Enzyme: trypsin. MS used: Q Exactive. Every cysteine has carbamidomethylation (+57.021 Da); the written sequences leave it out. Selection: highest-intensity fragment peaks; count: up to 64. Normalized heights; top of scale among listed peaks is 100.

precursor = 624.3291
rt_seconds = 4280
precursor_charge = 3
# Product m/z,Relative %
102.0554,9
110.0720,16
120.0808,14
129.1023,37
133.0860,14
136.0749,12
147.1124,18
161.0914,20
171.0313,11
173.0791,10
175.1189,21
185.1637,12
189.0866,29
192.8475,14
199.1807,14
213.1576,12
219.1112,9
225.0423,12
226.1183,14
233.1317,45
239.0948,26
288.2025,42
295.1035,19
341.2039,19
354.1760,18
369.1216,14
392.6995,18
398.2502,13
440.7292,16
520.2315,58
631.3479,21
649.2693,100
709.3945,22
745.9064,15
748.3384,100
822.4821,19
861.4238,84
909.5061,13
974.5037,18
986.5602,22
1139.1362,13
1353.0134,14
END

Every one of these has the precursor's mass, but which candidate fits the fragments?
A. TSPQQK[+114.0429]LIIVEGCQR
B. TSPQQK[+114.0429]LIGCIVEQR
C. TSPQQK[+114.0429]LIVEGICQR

Candidate A: TSPQQK[+114.0429]LIIVEGCQR.

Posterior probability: 0.99
Fragment assignments:
102.0554,immonium E
161.0914,a(2)
175.1189,y(1)
185.1637,int(IV-28)
189.0866,b(2)
213.1576,int(IV)
226.1183,int(PQ)
354.1760,int(PQQ)
392.6995,b(6)^2+
440.7292,b(7)-17^2+
520.2315,y(4)
649.2693,y(5)
709.3945,int(PQQK[+114.0429]L)
748.3384,y(6)
822.4821,int(PQQK[+114.0429]LI)
861.4238,y(7)
974.5037,y(8)